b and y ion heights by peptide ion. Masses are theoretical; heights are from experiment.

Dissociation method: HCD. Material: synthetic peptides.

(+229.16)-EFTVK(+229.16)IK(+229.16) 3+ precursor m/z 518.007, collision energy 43
359.21 (90) <b1>
376.28 (100) <y1>
423.81 (20) <y3 2+>
473.35 (21) <y4 2+>
489.36 (71) <y2>
506.28 (39) <b2>
523.87 (32) <y5 2+>
532.33 (38) <b5 2+>
588.87 (16) <b6 2+>
597.40 (56) <y6 2+>
607.33 (53) <b3>
706.40 (34) <b4>
846.62 (16) <y3>
945.69 (5) <y4>

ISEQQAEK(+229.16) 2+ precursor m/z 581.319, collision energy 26
201.12 (10) <b2>
376.28 (48) <y1>
416.74 (23) <y5 2+>
458.22 (18) <b4>
481.26 (20) <y6 2+>
505.32 (69) <y2>
524.78 (22) <y7 2+>
576.36 (100) <y3>
586.28 (14) <b5>
657.32 (12) <b6>
704.41 (74) <y4>
832.47 (15) <y5>
961.52 (8) <y6>

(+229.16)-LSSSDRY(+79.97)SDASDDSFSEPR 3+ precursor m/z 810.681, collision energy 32
175.12 (8) <y1>
272.17 (100) <y2>
343.25 (7) <b1>
401.21 (3) <y3>
430.29 (4) <b2>
438.24 (6) <b6 2+>
488.25 (4) <y4>
517.32 (2) <b3>
559.76 (3) <b7 2+>
603.27 (2) <b8 2+>
604.35 (2) <b4>
635.31 (3) <y5>
660.79 (64) <b9 2+>
696.31 (5) <b10 2+>
719.38 (17) <b5>
722.35 (30) <y6>
739.82 (3) <b11 2+>
797.34 (31) <b12 2+>
837.37 (18) <y7>
854.85 (39) <b13 2+>
856.33 (18) <y14 2+>
898.36 (5) <b14 2+>
952.40 (4) <y8>
971.90 (4) <b15 2+>
1015.41 (4) <b16 2+>
1039.43 (6) <y9>
1044.39 (5) <y18 2+>
1079.94 (29) <b17 2+>
1110.47 (20) <y10>
1128.46 (3) <b18 2+>
1225.50 (1) <y11>
1312.53 (1) <y12>
1320.57 (1) <b9>

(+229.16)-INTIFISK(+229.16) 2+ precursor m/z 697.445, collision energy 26
343.25 (83) <b1>
376.28 (16) <y1>
457.30 (14) <b2>
463.31 (67) <y2>
558.34 (40) <b3>
576.39 (35) <y3>
671.43 (90) <b4>
723.46 (100) <y4>
818.50 (33) <b5>
836.54 (28) <y5>
931.58 (60) <b6>
937.59 (12) <y6>
1018.61 (11) <b7>
1051.63 (93) <y7>

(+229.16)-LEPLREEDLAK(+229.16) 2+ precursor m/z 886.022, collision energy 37
343.25 (20) <b1>
376.28 (45) <y1>
447.31 (18) <y2>
472.30 (44) <b2>
545.31 (6) <y7 2+>
560.40 (81) <y3>
569.35 (2) <b3>
606.33 (20) <b8 2+>
650.38 (73) <y9 2+>
662.87 (4) <b9 2+>
675.42 (12) <y4>
682.43 (6) <b4>
698.39 (4) <b10 2+>
714.90 (4) <y10 2+>
804.47 (9) <y5>
838.53 (7) <b5>
933.51 (12) <y6>
967.58 (6) <b6>
1089.61 (2) <y7>
1096.62 (16) <b7>
1211.65 (100) <b8>
1299.75 (17) <y9>
1324.73 (7) <b9>
1395.77 (14) <b10>
1428.79 (6) <y10>

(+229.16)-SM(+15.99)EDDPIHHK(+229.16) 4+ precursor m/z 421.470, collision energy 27
257.17 (21) <y2 2+>
287.51 (22) <y5 3+>
317.20 (31) <b1>
325.70 (52) <y3 2+>
325.86 (4) <y6 3+>
364.20 (3) <y7 3+>
376.28 (20) <y1>
382.24 (11) <y4 2+>
430.77 (100) <y5 2+>
464.24 (49) <b2>
488.28 (52) <y6 2+>
513.33 (33) <y2>
545.80 (27) <y7 2+>
593.28 (15) <b3>
610.32 (13) <y8 2+>
650.39 (6) <y3>
708.31 (5) <b4>
823.33 (4) <b5>

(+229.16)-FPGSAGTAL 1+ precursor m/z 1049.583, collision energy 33
377.24 (100) <b1>
432.25 (1) <y5>
474.29 (7) <b2>
531.31 (12) <b3>
618.34 (25) <b4>
673.35 (68) <y8>
689.38 (19) <b5>
746.40 (13) <b6>
847.45 (21) <b7>
918.49 (16) <b8>

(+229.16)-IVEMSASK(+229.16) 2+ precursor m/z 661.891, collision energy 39
343.25 (100) <b1>
376.28 (30) <y1>
442.32 (45) <b2>
463.31 (34) <y2>
534.34 (25) <y3>
571.37 (56) <b3>
621.38 (38) <y4>
702.41 (21) <b4>
752.42 (33) <y5>
789.44 (19) <b5>
860.47 (12) <b6>
881.46 (30) <y6>
947.51 (7) <b7>
980.53 (44) <y7>

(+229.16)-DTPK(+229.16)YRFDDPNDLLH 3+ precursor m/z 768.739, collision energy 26
156.08 (88) <y1>
269.16 (16) <y2>
345.20 (7) <b1>
382.24 (7) <y3>
446.24 (1) <b2>
497.27 (1) <y4>
708.37 (31) <y6>
741.41 (20) <b8 2+>
798.92 (100) <b9 2+>
823.39 (4) <y7>
961.99 (26) <b12 2+>
980.51 (4) <y14 2+>
1018.53 (25) <b13 2+>
1075.07 (57) <b14 2+>

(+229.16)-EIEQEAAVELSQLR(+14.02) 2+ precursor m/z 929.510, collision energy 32
189.13 (66) <y1>
302.22 (9) <y2>
359.21 (100) <b1>
472.30 (57) <b2>
517.31 (17) <y4>
601.34 (73) <b3>
630.39 (32) <y5>
729.40 (41) <b4>
759.44 (23) <y6>
858.44 (51) <b5>
1099.58 (42) <b8>
1129.62 (26) <y10>
1228.63 (28) <b9>
1257.68 (32) <y11>
1341.71 (11) <b10>
1386.72 (33) <y12>
1428.74 (8) <b11>
1499.81 (29) <y13>